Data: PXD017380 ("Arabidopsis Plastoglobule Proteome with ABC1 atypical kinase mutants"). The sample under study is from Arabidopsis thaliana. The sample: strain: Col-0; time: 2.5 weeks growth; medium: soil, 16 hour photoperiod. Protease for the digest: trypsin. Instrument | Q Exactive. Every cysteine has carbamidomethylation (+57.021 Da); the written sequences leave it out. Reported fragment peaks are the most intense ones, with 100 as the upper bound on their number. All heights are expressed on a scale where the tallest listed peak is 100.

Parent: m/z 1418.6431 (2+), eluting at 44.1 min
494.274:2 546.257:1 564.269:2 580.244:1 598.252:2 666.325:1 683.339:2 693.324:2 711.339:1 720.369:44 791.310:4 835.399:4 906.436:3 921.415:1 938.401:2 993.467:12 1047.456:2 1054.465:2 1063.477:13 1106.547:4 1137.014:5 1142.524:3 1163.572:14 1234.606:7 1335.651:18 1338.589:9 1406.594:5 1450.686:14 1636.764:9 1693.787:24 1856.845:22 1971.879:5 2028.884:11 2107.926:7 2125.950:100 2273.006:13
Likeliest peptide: YLTGEFPGDYGWDTAGLSADPETFAR
Probability: 99%
PTMs: none
Formula: C129H178N30O43
Precursor neutral mass: 2835.272 Da
Peptide ends: one end was not made by the enzyme
Order not shown by the fragments: Y1-E5, P21-E22, T23-R26
Annotated peaks: y4 = 494.274 | b5-H2O = 546.257 | b5 = 564.269 | a6 = 683.339 | b6-H2O = 693.324 | b6 = 711.339 | y6 = 720.369 | y7 = 835.399 | y8 = 906.436 | y9 = 993.467 | y20-H2O++ = 1054.465 | y20++ = 1063.477 | y10 = 1106.547 | y21++ = 1137.014 | y11 = 1163.572 | y12 = 1234.606 | y13 = 1335.651 | y14 = 1450.686 | y15 = 1636.764 | y16 = 1693.787 | y17 = 1856.845 | y18 = 1971.879 | y19 = 2028.884 | y20-H2O = 2107.926 | y20 = 2125.950 | y21 = 2273.006